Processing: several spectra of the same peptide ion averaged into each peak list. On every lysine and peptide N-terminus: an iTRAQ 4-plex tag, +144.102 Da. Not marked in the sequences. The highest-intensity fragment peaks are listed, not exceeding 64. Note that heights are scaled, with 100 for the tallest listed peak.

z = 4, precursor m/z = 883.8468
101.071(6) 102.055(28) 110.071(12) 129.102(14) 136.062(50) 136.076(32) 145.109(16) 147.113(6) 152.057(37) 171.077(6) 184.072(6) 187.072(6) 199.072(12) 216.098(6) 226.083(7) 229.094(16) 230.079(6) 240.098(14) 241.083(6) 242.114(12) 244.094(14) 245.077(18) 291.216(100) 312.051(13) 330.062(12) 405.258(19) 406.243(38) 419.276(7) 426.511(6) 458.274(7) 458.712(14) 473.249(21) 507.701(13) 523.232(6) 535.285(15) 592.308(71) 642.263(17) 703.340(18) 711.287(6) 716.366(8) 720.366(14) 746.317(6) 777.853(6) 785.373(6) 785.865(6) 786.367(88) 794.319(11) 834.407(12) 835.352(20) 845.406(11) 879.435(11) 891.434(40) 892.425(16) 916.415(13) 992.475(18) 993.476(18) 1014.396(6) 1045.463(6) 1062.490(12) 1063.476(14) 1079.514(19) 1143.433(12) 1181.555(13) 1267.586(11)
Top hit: STS[Phospho]AASTS[Phospho]DEISGSEGPS[Phospho]TESTSTGNQGEDK - 35%; alternatively ST[Phospho]SAASTS[Phospho]DEISGSEGPS[Phospho]TESTSTGNQGEDK - 15%; alternatively STS[Phospho]AASTS[Phospho]DEISGSEGPST[Phospho]ESTSTGNQGEDK - 15%; alternatively S[Phospho]TSAASTS[Phospho]DEISGSEGPS[Phospho]TESTSTGNQGEDK - 15%
The site of the modification is ambiguous.
Peak annotations, assuming the first:
mz,ion
291.216,y1+
406.243,y2+
535.285,y3+
592.308,y4+
720.366,y5+
834.407,y6+
891.434,y7+
992.475,y8+
1079.514,y9+
1267.586,y11+
642.263,b5+
703.340,y5-NH3+
1062.490,y9-NH3+
473.249,b4-H3PO4+
711.287,b6-H2O+
1014.396,b9-H3PO4+
1143.433,b10-H3PO4+
101.071,immonium Q
102.055,immonium E
145.109,cleaved tag
892.425,y7+ isotope
993.476,y8+ isotope
1063.476,y9-NH3+ isotope

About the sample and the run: Species: Plasmodium falciparum. Fragment ions were generated by HCD.